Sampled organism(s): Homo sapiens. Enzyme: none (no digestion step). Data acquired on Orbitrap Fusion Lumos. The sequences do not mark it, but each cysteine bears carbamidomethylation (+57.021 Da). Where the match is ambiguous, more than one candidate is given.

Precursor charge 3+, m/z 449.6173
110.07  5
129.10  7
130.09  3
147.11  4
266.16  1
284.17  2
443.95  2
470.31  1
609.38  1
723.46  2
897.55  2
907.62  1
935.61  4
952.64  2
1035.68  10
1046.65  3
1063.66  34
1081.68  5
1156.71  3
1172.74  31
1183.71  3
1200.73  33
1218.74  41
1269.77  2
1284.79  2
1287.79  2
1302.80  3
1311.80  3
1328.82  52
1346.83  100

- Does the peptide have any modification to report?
  No modifications to list.

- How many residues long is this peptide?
  It has 11 residues.

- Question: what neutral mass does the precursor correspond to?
  1345.830 Da. Working: subtract the proton mass 1.00728 from the m/z, then multiply by 3.

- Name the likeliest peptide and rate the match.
  1. RLVTPRVLQHK (confident)

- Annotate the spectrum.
  H immonium at 110.07, y1-H2O at 129.10, y1-NH3 at 130.09, y1 at 147.11, y2-H2O at 266.16, y2 at 284.17, parent-NH3^3+ at 443.95, b4 at 470.31, b6 at 723.46, a8 at 907.62, b8 at 935.61, a9 at 1035.68, b9-NH3 at 1046.65, b9 at 1063.66, y10-H2O at 1172.74, b10-NH3 at 1183.71, b10 at 1200.73, parent at 1346.83

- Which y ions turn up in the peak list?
  y1 and y2.